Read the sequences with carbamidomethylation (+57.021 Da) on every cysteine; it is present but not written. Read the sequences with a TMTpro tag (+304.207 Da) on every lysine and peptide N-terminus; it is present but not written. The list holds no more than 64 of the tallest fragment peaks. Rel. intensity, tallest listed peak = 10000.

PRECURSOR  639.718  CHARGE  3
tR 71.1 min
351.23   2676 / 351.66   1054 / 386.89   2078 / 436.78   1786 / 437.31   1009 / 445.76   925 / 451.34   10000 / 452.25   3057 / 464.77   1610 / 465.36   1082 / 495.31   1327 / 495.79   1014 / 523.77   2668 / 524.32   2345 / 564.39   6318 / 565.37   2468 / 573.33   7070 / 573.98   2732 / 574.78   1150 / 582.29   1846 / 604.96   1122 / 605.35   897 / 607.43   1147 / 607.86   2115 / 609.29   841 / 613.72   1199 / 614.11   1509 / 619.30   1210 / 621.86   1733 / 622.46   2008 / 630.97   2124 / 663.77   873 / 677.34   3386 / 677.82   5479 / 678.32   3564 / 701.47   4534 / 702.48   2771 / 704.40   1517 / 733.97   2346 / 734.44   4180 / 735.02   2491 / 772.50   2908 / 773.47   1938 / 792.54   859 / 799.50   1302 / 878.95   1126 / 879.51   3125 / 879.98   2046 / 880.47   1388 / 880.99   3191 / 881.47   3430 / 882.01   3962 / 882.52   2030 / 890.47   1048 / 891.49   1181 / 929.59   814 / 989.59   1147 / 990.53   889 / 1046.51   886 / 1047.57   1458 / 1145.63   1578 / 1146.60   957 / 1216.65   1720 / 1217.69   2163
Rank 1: GNLDSVVGVAHIK
Conf.: confident, 99%
Modified residues: only the fixed ones
Monoisotopic mass: 1916.1340 Da
Explained intensity: 45%
Protein match: Membrane protein (KY5_0393, A0A291Q105)
Protein's organism: Streptomyces formicae
Neutral mass: 1916.132 Da
Residues the ladder does not order: G1-D4, S5-V6
Peak assignments:
351.23   2676 = ? / 351.66   1054 = ? / 386.89   2078 = y4(2+) / 436.78   1786 = ? / 437.31   1009 = ? / 445.76   925 = b6(2+) / 451.34   10000 = y1 / 452.25   3057 = y1 iso1 / 464.77   1610 = y6(2+) / 465.36   1082 = ? / 495.31   1327 = b7(2+) / 495.79   1014 = ? / 523.77   2668 = b8(2+) / 524.32   2345 = ? / 564.39   6318 = y2 / 565.37   2468 = y2 iso1 / 573.33   7070 = b9(2+) / 573.98   2732 = ? / 574.78   1150 = ? / 582.29   1846 = ? / 604.96   1122 = ? / 605.35   897 = ? / 607.43   1147 = ? / 607.86   2115 = y9(2+) / 609.29   841 = ? / 613.72   1199 = ? / 614.11   1509 = ? / 619.30   1210 = ? / 621.86   1733 = ? / 622.46   2008 = ? / 630.97   2124 = ? / 663.77   873 = ? / 677.34   3386 = ? / 677.82   5479 = b11(2+) / 678.32   3564 = ? / 701.47   4534 = y3 / 702.48   2771 = ? / 704.40   1517 = b4 / 733.97   2346 = b12(2+) / 734.44   4180 = ? / 735.02   2491 = ? / 772.50   2908 = y4 / 773.47   1938 = ? / 792.54   859 = ? / 799.50   1302 = ? / 878.95   1126 = ? / 879.51   3125 = ? / 879.98   2046 = ? / 880.47   1388 = ? / 880.99   3191 = ? / 881.47   3430 = ? / 882.01   3962 = ? / 882.52   2030 = ? / 890.47   1048 = b6 / 891.49   1181 = ? / 929.59   814 = ? / 989.59   1147 = b7 / 990.53   889 = b7 iso1 / 1046.51   886 = b8 / 1047.57   1458 = ? / 1145.63   1578 = b9 / 1146.60   957 = b9 iso1 / 1216.65   1720 = b10 / 1217.69   2163 = ?

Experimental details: This sample is of Streptomyces formicae origin. The proteins had been digested by trypsin. Instrument and fragmentation method: Orbitrap Eclipse, CID. Fragments were measured at unit resolution, so match them within 0.5 m/z.